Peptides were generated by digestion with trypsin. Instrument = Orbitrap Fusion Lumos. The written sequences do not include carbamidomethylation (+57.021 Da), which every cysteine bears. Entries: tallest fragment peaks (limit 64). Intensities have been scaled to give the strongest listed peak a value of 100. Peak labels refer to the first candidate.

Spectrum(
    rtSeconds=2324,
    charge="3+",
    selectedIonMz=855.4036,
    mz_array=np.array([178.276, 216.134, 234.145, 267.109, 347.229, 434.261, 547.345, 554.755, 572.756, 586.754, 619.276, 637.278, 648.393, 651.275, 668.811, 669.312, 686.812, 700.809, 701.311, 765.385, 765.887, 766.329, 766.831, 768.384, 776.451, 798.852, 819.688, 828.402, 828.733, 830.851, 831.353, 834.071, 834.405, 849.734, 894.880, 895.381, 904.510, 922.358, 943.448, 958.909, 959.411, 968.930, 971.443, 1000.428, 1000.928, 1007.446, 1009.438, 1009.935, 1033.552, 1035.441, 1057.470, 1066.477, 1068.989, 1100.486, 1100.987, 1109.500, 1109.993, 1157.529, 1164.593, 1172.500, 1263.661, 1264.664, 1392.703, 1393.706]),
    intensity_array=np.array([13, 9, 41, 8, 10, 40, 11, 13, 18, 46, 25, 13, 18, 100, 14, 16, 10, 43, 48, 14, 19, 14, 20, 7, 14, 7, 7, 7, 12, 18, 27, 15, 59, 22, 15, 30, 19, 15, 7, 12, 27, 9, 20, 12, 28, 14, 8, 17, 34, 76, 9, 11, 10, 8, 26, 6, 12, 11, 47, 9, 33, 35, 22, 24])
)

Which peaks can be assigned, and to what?
b_11++ 651.275
b_9+ 1035.441
b_12++ isotope 701.311
y_10+ 1164.593
b_10++ 586.754
b_12++ 700.809
y_2+ 234.145
y_4+ 434.261
y_11+ isotope 1264.664
y_9+ 1033.552
y_11+ 1263.661
b_15++ isotope 895.381
b_17-NH3++ 1000.928
b_16++ isotope 959.411
b_14++ isotope 831.353
b_19-NH3++ 1100.987
y_12+ isotope 1393.706
precursor-NH3+++ 849.734
y_12+ 1392.703
b_9-CH4SO+ 971.443
b_13++ isotope 766.831
y_8+ 904.510
y_13++ isotope 765.887
y_6+ 648.393
b_14++ 830.851
b_17++ isotope 1009.935
b_8+ 922.358
precursor-CH4SO+++ 834.071
b_15++ 894.880
a_9+ 1007.446
y_7+ 776.451
b_13++ 766.329
y_13++ 765.385
b_16++ 958.909
b_19++ isotope 1109.993
b_17-H2O++ 1000.428
y_5+ 547.345
b_20-NH3++ 1157.529
y_3+ 347.229
b_18-NH3++ 1057.470
b_10+ 1172.500
y_2-H2O+ 216.134
b_17++ 1009.438
internal-HE 267.109
b_19-H2O++ 1100.486
b_19++ 1109.500

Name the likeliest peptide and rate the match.
- M[Oxidation]DESDRTAIHEVMEQQTISISK, secure

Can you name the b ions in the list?
b8, b9, b10, b11, b12, b13, b14, b15, b16, b17 and b19.

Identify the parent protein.
DNA replication licensing factor MCM7 (MCM7, P38132), residues 529 to 550.